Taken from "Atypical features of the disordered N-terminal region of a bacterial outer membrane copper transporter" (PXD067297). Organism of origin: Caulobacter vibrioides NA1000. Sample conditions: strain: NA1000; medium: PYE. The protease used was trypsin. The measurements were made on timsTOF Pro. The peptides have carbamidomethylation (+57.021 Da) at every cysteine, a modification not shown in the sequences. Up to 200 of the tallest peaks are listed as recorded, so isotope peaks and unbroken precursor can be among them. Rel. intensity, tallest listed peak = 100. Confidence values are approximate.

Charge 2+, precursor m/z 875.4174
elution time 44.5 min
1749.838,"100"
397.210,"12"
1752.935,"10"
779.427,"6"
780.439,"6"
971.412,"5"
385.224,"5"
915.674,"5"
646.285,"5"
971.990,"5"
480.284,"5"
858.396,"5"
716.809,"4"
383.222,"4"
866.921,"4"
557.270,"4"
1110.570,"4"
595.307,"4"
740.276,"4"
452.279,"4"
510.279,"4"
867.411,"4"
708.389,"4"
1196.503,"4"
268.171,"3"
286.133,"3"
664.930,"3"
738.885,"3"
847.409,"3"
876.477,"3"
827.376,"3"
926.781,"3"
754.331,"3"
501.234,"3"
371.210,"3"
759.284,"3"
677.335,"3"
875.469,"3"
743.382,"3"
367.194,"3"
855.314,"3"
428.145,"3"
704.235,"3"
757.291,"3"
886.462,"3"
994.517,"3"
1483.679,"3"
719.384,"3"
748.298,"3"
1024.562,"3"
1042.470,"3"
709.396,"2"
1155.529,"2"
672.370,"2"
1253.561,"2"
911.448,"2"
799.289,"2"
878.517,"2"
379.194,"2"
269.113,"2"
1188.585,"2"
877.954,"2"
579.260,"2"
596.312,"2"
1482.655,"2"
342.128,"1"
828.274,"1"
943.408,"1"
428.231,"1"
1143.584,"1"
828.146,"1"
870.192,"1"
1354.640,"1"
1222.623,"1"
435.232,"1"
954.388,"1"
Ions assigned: 1749.838 precursor, 397.210 b4, 779.427 y7, 971.412 b9, 480.284 y4, 866.921 precursor-NH3++, 595.307 y5, 740.276 b7-NH3, 708.389 y6, 268.171 b3, 367.194 y3, 855.314 b8-NH3, 1042.470 b10, 709.396 y6 13C, 1155.529 b11, 379.194 b4-H2O, 596.312 y5 13C, 1482.655 y13, 954.388 b9-NH3
Top hit: GPLEMNDDVALDLGYK
How sure: 90%
Molecular formula: C76H120N18O27S | From protein: Multifunctional fatty acid oxidation complex subunit alpha FadJ (CCNA_00074, A0A0H3C4F3) | Residues: 545-560 | Observed mass: 1748.820 Da | Residues the ladder does not order: G1-L3, M5-V9, G14-K16